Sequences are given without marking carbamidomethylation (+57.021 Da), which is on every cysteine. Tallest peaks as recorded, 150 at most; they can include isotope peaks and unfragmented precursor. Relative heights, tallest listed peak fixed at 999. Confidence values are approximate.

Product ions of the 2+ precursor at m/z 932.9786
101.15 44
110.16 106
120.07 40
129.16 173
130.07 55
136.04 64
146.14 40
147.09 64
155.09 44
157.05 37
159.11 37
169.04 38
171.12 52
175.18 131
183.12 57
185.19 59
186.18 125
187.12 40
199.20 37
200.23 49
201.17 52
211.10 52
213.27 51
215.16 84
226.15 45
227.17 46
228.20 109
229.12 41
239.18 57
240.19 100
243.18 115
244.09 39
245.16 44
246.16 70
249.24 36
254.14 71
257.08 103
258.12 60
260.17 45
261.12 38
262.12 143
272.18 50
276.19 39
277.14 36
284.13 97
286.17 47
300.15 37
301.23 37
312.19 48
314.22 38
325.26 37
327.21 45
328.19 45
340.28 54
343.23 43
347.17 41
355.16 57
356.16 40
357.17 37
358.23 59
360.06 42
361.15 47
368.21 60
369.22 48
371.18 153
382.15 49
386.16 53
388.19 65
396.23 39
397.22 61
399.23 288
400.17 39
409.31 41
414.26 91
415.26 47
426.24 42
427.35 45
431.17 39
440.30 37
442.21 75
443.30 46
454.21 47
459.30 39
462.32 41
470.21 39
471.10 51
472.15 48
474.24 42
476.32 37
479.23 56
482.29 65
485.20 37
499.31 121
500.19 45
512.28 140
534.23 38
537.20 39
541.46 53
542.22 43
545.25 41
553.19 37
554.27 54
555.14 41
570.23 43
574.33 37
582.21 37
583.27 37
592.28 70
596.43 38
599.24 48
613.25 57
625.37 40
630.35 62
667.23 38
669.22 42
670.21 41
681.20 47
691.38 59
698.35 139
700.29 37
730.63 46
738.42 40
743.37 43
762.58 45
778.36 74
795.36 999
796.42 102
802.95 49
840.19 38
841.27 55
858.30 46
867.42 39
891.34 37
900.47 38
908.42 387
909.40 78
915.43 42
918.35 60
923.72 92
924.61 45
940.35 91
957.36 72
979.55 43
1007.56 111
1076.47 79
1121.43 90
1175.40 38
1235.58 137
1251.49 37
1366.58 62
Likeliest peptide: LEQQMNNVLPWLHSR 0.99
Modified residues: none
Formula: C82H129N25O23S
Monoisotopic mass: 1863.9414 Da
Intensity explained: 41%
Cleavages seen: 13 of 14
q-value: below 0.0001
Residues whose order the peaks leave open: L1-E2
Fragment ions: {"175.18": "y1", "262.12": "y2", "399.23": "y3", "512.28": "y4", "698.35": "y5", "795.36": "y6", "908.42": "y7", "1007.56": "y8", "1121.43": "y9", "1235.58": "y10", "243.18": "b2", "371.18": "b3", "499.31": "b4", "630.35": "b5", "858.30": "b7", "957.36": "b8", "157.05": "y1-H2O", "382.15": "y3-NH3", "778.36": "y6-NH3", "482.29": "b4-NH3", "613.25": "b5-NH3", "940.35": "b8-NH3", "215.16": "a2", "343.23": "a3", "923.72": "parent-H2O++", "110.16": "immonium H", "159.11": "immonium W", "400.17": "y3 13C", "500.19": "b4 13C", "796.42": "y6 13C", "909.40": "y7 13C"}

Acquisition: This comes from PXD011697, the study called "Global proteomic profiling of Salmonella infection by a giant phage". organism=Salmonella phage SPN3US. Proteolytic enzyme: trypsin. Instrument for these spectra: Orbitrap Fusion Lumos. Fragments were measured at unit resolution, so match them within 0.5 m/z.